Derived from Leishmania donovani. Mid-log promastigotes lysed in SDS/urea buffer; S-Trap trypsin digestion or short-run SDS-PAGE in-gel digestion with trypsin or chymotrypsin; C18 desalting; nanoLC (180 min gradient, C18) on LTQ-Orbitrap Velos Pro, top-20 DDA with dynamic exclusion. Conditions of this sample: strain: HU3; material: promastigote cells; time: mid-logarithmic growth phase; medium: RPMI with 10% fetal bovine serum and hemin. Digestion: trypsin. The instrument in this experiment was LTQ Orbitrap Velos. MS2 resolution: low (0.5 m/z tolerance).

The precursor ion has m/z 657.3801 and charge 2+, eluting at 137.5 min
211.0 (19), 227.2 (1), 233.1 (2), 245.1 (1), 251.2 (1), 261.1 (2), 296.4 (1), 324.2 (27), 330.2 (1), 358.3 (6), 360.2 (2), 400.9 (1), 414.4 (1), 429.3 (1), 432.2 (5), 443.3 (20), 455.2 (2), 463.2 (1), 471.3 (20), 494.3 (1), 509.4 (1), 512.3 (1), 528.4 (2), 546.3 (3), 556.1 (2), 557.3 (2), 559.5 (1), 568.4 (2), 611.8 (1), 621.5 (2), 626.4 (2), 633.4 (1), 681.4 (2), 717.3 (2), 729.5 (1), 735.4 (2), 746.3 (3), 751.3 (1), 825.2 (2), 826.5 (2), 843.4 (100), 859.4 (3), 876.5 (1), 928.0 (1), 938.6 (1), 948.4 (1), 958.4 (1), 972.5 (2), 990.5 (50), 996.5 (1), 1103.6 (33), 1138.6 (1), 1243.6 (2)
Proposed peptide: PIIFPLSNPTSK
Reliability: 99%
Mods: none; Matched intensity: 81%; Bonds covered: 7 of 11; Observed mass: 1312.746 Da
Identified fragments: 843.4 = y8+, 990.5 = y9+, 1103.6 = y10+, 324.2 = b3+, 443.3 = a4+, 471.3 = b4+, 211.0 = b2+, 432.2 = y4+, 546.3 = y5+, 746.3 = y7+, 681.4 = b6+, 826.5 = y8-NH3+